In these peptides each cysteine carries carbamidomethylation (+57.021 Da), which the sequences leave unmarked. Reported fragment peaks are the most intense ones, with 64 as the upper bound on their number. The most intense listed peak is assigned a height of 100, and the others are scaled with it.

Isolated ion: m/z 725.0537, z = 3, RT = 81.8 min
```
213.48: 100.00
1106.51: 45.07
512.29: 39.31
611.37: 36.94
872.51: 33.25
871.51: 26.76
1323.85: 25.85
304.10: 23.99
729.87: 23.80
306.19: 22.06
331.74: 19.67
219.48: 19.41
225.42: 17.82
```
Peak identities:
1106.51: y8+
512.29: b4+
611.37: b5+
306.19: b5++
871.51: b7+
Leading candidate: RLNQVIFPVSYNDK[Acetyl]FYK
Confidence: probable, 85%
Also possible: RLNQVIFPVSYNDKFYK[Acetyl] - unlikely, 5%
These differ only in where the modification sits.
Modifications: acetylation on K14 | Molecular formula: C103H153N25O27 | Calculated mass: 2172.1368 Da | Error: +1.1 ppm | Intensity explained: 39% | Cleavages seen: 4 of 16 | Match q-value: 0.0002 | Protein match: N-alpha-acetyltransferase 50 (Naa50, Q6PGB6) | Protein's organism: Mus musculus | Neutral mass: 2172.139 Da | Order not shown by the fragments: R1-Q4, I6-F7, P8-V9, S10-K17

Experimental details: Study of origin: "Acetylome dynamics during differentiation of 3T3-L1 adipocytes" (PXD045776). The sample was obtained from Mus musculus. Proteolysis: trypsin. Recorded on Q Exactive HF.